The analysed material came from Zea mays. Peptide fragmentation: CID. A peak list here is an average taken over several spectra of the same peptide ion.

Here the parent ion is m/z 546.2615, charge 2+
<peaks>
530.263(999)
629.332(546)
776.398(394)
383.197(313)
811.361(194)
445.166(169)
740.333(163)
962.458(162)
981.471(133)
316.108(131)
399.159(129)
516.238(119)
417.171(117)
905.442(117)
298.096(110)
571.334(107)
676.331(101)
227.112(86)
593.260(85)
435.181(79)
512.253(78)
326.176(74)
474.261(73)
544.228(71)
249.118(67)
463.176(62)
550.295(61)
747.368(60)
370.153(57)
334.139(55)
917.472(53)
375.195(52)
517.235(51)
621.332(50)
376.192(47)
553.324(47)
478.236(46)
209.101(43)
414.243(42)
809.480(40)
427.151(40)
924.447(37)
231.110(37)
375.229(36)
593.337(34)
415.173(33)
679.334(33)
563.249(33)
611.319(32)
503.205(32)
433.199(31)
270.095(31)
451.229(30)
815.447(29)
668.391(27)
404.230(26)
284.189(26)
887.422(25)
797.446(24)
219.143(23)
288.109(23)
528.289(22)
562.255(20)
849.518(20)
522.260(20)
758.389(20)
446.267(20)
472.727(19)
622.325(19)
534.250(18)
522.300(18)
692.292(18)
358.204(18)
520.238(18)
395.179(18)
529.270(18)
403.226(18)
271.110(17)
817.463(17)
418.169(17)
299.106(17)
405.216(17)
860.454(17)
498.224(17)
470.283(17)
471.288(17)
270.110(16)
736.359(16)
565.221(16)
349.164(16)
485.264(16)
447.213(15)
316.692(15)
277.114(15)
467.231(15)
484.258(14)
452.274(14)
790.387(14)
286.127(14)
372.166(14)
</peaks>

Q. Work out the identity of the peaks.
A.
ion	m/z
y2-18	209.101
y2	227.112
internal EF-28	249.118
internal EF	277.114
b3-18	298.096
b3	316.108
y3	326.176
internal GEF	334.139
internal FGVA	375.195
y4	383.197
internal VFGV	403.226
internal GEFV	433.199
a4	435.181
b4-18	445.166
internal FVFG	451.229
b4	463.176
y9-18^2	472.727
y5	530.263
b5-18	544.228
y6	629.332
y7	776.398
y8-18	887.422
y8	905.442
y9	962.458

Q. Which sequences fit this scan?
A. {"EGEFVFGVAH": "99%"}

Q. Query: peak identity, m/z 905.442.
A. The annotation at m/z 905.442 is y8, which stands for the last 8 residues (EFVFGVAH), charge 1+.

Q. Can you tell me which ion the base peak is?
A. That's y5 at m/z 530.263, in other words the last 5 residues (FGVAH), charge 1+.